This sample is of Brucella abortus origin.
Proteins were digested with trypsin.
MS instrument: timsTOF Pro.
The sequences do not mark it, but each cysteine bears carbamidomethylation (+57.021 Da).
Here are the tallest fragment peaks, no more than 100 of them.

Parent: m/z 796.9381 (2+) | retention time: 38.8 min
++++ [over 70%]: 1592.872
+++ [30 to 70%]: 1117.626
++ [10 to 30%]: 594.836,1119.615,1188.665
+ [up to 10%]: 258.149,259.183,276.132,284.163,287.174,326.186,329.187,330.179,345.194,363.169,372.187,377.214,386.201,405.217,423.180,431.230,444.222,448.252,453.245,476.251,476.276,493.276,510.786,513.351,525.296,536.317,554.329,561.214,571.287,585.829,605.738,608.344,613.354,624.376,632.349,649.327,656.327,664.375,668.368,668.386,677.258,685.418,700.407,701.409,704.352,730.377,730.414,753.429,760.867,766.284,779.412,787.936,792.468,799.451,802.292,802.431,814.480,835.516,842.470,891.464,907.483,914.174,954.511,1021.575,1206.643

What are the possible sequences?
- SGLFAPIDKGAFIEK (confidence 99%)

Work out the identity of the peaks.
258.149 -> b3, 372.187 -> internal DKGA, 405.217 -> b4, 476.251 -> b5, 510.786 -> y9++, 536.317 -> y4, 585.829 -> y11-H2O++, 594.836 -> y11++, 664.375 -> y6, 668.368 -> y12++, 753.429 -> y14++, 787.936 -> prec-H2O++, 792.468 -> y7, 907.483 -> y8, 1117.626 -> y10, 1188.665 -> y11, 1592.872 -> prec

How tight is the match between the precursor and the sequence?
The theoretical m/z is 796.9378, which gives an error of +0.4 ppm.

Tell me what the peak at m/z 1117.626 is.
Identity of m/z 1117.626: y10 - the last 10 residues (PIDKGAFIEK), charge 1+.

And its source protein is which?
Tol-Pal system protein TolB (tolB, Q57BI3), residues 75 to 89.